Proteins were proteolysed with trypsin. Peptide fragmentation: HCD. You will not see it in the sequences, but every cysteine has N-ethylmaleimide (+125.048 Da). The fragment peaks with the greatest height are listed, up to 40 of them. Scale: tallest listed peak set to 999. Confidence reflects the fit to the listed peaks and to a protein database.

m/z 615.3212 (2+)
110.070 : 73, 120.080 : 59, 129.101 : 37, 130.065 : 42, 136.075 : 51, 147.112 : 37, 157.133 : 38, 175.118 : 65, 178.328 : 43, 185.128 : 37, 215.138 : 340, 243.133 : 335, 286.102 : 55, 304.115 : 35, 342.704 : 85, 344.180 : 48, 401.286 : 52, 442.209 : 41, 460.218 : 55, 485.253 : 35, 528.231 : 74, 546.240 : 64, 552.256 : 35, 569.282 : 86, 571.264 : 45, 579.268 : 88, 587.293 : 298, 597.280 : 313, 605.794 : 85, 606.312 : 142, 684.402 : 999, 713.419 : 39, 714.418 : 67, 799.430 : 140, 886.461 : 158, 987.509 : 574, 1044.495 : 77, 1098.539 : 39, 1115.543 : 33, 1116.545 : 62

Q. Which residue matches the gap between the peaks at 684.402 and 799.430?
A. Spacing 115.028 -> aspartate (D), residue mass 115.027.

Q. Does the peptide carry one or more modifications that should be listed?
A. No, none.

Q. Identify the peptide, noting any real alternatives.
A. LETSDPGEIIR (prob. 99%)

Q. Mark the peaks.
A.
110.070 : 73 none, 120.080 : 59 none, 129.101 : 37 none, 130.065 : 42 none, 136.075 : 51 none, 147.112 : 37 none, 157.133 : 38 none, 175.118 : 65 y1, 178.328 : 43 none, 185.128 : 37 none, 215.138 : 340 a2, 243.133 : 335 b2, 286.102 : 55 int TSD-H2O, 304.115 : 35 int TSD, 342.704 : 85 y6^2+, 344.180 : 48 b3, 401.286 : 52 y3, 442.209 : 41 none, 460.218 : 55 none, 485.253 : 35 y9-H2O^2+, 528.231 : 74 b5-H2O, 546.240 : 64 b5, 552.256 : 35 none, 569.282 : 86 none, 571.264 : 45 none, 579.268 : 88 none, 587.293 : 298 none, 597.280 : 313 none, 605.794 : 85 none, 606.312 : 142 p-H2O^2+, 684.402 : 999 y6, 713.419 : 39 none, 714.418 : 67 none, 799.430 : 140 y7, 886.461 : 158 y8, 987.509 : 574 y9, 1044.495 : 77 none, 1098.539 : 39 y10-H2O, 1115.543 : 33 none, 1116.545 : 62 y10